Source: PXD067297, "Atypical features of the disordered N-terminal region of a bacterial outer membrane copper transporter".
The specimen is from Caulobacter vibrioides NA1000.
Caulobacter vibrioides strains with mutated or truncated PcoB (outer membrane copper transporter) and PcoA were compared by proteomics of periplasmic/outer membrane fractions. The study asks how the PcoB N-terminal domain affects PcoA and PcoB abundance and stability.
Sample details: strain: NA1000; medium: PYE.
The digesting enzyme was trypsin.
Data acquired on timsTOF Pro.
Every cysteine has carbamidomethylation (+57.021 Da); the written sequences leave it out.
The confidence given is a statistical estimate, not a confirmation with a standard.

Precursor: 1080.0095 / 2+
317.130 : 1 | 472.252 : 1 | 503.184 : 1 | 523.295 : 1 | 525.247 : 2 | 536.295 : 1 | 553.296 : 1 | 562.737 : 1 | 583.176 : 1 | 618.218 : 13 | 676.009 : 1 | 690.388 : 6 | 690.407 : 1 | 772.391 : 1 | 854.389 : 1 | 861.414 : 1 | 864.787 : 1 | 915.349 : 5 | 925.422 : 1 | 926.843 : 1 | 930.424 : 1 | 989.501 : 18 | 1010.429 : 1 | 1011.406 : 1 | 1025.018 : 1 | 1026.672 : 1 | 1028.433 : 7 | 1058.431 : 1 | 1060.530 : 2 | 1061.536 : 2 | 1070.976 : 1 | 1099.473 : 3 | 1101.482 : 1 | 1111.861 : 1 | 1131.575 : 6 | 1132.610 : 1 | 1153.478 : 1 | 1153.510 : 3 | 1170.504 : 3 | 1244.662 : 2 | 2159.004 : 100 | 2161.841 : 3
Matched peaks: 317.130: b3, 503.184: b5, 553.296: int PAEIAA, 618.218: b6, 690.388: y6, 915.349: b9, 989.501: y9, 1010.429: b10-H2O, 1011.406: b10-NH3, 1028.433: b10, 1060.530: y10, 1061.536: y10 13C, 1099.473: b11, 1131.575: y11, 1153.478: b12-NH3, 1170.504: b12, 1244.662: y12, 2159.004: precursor
Candidate peptides:
#1 MNADADPAEIAAPSDPALYAR [0.90]
PTMs: none | Monoisotopic mass: 2158.0001 Da | Precursor error: +2.0 ppm | Backbone bonds with an ion: 8 of 20 | Taxon: Caulobacter vibrioides